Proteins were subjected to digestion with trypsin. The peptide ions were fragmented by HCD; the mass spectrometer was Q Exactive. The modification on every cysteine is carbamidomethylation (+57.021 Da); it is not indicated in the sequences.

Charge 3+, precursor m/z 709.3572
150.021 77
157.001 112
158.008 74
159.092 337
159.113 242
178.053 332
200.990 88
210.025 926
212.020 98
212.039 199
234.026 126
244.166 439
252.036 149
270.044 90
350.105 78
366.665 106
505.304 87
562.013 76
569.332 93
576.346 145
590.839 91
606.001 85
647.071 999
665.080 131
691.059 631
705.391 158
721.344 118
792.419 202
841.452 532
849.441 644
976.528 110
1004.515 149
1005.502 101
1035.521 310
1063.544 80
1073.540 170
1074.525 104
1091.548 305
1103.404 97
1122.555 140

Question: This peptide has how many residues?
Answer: The peptide is 19 residues long.

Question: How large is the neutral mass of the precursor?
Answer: First m/z − 1.00728, then × 3: 2125.050 Da.

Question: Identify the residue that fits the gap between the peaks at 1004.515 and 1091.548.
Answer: Gap of 87.033 observed, consistent with residue mass 87.032 for serine (S).

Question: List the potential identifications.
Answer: ALRLDTGNYSWGSEATTRK
Reliability: secure
Other possibilities: none

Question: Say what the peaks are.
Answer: 505.30 (y4), 576.35 (y5), 705.39 (y6), 792.42 (y7), 849.44 (y8), 1035.52 (y9), 1122.56 (y10), 841.45 (b8), 1004.52 (b9), 1091.55 (b10), 1073.54 (b10-H2O), 1074.53 (b10-NH3), 159.09 (immonium W)

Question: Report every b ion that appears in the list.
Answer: b8, b9 and b10.

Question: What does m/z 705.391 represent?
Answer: What appears at m/z 705.391 is y6, namely the last 6 residues (EATTRK), charge 1+.